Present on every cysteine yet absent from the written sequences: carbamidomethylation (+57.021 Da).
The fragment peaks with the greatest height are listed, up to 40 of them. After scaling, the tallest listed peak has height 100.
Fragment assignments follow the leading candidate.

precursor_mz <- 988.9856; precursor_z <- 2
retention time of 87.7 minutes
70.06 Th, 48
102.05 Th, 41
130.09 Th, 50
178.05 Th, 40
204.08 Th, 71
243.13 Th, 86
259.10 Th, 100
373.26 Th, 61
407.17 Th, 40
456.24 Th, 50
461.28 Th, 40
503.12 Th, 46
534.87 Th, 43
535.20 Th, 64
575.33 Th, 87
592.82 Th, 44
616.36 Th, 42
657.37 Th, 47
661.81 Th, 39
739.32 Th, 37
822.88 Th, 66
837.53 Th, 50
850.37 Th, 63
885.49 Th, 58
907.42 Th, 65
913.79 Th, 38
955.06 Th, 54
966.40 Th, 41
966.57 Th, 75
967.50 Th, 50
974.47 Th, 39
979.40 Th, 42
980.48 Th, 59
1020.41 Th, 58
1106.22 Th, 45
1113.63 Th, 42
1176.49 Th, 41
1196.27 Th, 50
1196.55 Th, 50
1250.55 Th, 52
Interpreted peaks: 373.26 y3; 837.53 y7; 966.57 y8; 1113.63 y9; 657.37 y11^2+; 535.20 b4; 980.48 precursor-NH3^2+
Sequences that fit:
- [+42.0106]-SFEEEEAFEHTLLVVR	0.90
Explained intensity: 19% | Cleavages seen: 6 of 15 | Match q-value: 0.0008 | Measured neutral mass: 1975.957 Da | Order taken from the database: S1-E4, E6-A7, H10-L13, V14-R16

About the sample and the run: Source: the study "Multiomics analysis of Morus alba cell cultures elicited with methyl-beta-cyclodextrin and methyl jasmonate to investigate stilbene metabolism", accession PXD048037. Sample from Morus alba. The sample: material: suspension culture cells; extract: total protein, phenol extraction, tryptic digest. Proteins were subjected to digestion with trypsin. Mass spectrometer 6550 iFunnel Q-TOF LC/MS, fragmentation CID.